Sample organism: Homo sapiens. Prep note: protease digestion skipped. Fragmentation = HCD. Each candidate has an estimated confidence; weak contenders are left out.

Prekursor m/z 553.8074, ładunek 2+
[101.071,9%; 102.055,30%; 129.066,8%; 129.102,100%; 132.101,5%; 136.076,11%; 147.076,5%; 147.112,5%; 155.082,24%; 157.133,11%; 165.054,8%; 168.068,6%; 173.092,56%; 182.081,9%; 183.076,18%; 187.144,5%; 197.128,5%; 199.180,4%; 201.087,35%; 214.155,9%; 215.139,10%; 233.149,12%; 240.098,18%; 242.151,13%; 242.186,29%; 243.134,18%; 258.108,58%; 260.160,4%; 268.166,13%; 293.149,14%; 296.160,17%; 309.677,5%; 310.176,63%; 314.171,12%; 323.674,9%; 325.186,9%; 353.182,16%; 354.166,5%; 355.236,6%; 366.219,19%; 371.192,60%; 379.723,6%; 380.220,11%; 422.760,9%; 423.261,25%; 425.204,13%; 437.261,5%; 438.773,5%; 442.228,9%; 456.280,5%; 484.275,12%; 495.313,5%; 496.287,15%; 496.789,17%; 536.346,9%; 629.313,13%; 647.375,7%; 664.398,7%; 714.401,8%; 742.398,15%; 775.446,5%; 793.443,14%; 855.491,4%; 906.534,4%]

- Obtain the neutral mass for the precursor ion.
  In daltons, 1105.600, from (m/z − 1.00728) × 2.

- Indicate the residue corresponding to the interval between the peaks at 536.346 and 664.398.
  The spacing of 128.052 matches glutamine (Q), whose residue mass is 128.059.

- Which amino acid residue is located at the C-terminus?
  Tyrosine, symbol Y.

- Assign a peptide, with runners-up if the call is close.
    EAIEQILKY (prob. 0.99)

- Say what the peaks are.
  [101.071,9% [Imm-Q]; 102.055,30% [a1]; 129.066,8% [?]; 129.102,100% [?]; 132.101,5% [?]; 136.076,11% [Imm-Y]; 147.076,5% [?]; 147.112,5% [?]; 155.082,24% [?]; 157.133,11% [?]; 165.054,8% [?]; 168.068,6% [?]; 173.092,56% [a2]; 182.081,9% [y1]; 183.076,18% [b2-H2O]; 187.144,5% [?]; 197.128,5% [?]; 199.180,4% [?]; 201.087,35% [b2]; 214.155,9% [?]; 215.139,10% [?]; 233.149,12% [?]; 240.098,18% [?]; 242.151,13% [?]; 242.186,29% [?]; 243.134,18% [?]; 258.108,58% [?]; 260.160,4% [y4-NH3++]; 268.166,13% [?]; 293.149,14% [y2-NH3]; 296.160,17% [b3-H2O]; 309.677,5% [?]; 310.176,63% [y2]; 314.171,12% [b3]; 323.674,9% [?]; 325.186,9% [?]; 353.182,16% [internal IEQ-H2O]; 354.166,5% [?]; 355.236,6% [internal QIL]; 366.219,19% [?]; 371.192,60% [internal IEQ]; 379.723,6% [?]; 380.220,11% [?]; 422.760,9% [?]; 423.261,25% [y3]; 425.204,13% [b4-H2O]; 437.261,5% [?]; 438.773,5% [?]; 442.228,9% [internal AIEQ]; 456.280,5% [?]; 484.275,12% [internal IEQI]; 495.313,5% [?]; 496.287,15% [?]; 496.789,17% [?]; 536.346,9% [y4]; 629.313,13% [?]; 647.375,7% [y5-NH3]; 664.398,7% [y5]; 714.401,8% [?]; 742.398,15% [?]; 775.446,5% [y6-H2O]; 793.443,14% [y6]; 855.491,4% [?]; 906.534,4% [y7]]

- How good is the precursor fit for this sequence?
  Calculated m/z 553.8082 implies an error of -1.5 ppm.